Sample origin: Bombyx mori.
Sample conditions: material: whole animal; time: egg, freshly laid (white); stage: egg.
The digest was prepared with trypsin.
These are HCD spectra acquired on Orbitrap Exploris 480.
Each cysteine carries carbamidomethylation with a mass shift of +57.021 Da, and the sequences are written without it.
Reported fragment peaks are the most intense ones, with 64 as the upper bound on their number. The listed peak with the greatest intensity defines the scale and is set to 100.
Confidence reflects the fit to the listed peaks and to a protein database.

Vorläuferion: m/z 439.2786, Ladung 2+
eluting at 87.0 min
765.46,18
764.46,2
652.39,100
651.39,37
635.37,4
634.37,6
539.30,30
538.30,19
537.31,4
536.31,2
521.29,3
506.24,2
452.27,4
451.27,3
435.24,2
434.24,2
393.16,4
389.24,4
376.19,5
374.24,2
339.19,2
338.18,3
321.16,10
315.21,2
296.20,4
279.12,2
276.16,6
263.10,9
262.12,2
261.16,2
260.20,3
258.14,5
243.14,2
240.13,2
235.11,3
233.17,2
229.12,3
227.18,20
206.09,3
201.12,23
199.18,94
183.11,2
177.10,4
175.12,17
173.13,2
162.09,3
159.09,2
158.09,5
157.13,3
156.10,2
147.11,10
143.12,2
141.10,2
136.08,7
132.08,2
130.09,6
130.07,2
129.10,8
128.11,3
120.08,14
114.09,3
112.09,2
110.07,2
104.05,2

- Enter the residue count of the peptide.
  7 residues in total.

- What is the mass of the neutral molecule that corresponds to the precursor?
  Mass (neutral) 876.543 Da, computed as (m/z − 1.00728) × 2.

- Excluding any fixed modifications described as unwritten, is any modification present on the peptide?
  No reportable modification.

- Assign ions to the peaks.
  m/z 175.12: y1 +R
m/z 338.18: y2 +Y
m/z 451.27: y3 +L
m/z 538.30: y4 +S
m/z 651.39: y5 +L
m/z 227.18: b2 +LI
m/z 158.09: y1-17
m/z 321.16: y2-17
m/z 434.24: y3-17
m/z 199.18: a2
m/z 112.09: immonium R-17
m/z 136.08: immonium Y

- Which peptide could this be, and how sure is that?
  LILSLYR (99%)

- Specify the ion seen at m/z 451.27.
  That's y3 at m/z 451.27, in other words the last 3 residues (LYR), charge 1+.

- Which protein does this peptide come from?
  Presequence protease, mitochondrial (A0A8R2AIX7), residues 860 to 866.

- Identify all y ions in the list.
  y1, y2, y3, y4 and y5.

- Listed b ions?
  b2.